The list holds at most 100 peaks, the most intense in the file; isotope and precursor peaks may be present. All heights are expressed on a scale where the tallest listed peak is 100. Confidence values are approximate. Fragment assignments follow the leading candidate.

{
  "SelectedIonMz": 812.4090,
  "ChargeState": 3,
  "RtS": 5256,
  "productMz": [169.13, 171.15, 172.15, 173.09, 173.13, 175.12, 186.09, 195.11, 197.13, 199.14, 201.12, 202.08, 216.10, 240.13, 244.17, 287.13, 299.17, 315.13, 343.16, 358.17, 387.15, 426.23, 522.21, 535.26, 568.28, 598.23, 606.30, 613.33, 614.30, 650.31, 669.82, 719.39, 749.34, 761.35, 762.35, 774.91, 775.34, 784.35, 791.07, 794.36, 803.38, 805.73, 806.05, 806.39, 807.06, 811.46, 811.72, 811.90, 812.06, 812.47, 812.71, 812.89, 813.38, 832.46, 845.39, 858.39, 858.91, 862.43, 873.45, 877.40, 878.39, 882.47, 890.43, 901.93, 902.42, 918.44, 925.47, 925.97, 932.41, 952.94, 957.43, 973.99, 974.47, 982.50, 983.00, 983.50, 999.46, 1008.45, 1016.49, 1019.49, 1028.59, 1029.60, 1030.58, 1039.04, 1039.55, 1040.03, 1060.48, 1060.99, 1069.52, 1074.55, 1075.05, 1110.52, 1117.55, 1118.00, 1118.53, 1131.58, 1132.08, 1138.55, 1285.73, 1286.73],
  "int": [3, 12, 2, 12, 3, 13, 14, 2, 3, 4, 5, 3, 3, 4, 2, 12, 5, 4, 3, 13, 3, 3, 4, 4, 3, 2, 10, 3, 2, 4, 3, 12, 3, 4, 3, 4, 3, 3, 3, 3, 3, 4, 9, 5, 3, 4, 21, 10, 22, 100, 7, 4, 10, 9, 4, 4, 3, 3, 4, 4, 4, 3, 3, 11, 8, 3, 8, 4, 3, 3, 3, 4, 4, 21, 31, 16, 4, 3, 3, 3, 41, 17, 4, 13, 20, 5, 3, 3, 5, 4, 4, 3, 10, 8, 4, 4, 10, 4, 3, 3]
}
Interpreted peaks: 1028.59 y9+; 983.00 y17++ iso1; 982.50 y17++; 1039.55 y18++ iso1; 983.50 y17++ iso2; 358.17 b4+; 175.12 y1+; 1039.04 y18++; 287.13 b3+; 173.09 b2+; 719.39 y6+; 1132.08 y20++ iso1; 606.30 y5+; 832.46 y7+; 925.47 y16++; 299.17 internal-NAL; 973.99 y17-NH3++; 1074.55 y19++; 873.45 y15-NH3++; 925.97 y16++ iso1; 1131.58 y20++; 1075.05 y19++ iso1; 535.26 y4+; 1285.73 y11+; 1286.73 y11+ iso1; 1016.49 b10-H2O+; 568.28 b6-NH3+
Peptide: TANALNSTNFDEKPVIIASC[+57.0215]LR via the M+1 peak
Match probability: 0.55
Lower-ranked matches: TANALN[+0.9840]STNFDEKPVIIASC[+57.0215]LR (0.30)
Protein: ABC-type organic anion transporter ABCA8 (ABCA8, O94911)
Residues: 1265-1286

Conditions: Sample organism: Homo sapiens. Experimental condition: material: colon mucosal biopsy (sigmoid colon); clinical group: healthy; treatment: RNAlater; time: 0 min before stabilization; method: label-free nanoLC-MS/MS, Q Exactive Plus, positive HCD. Digestion was done with trypsin. Frag. method: HCD.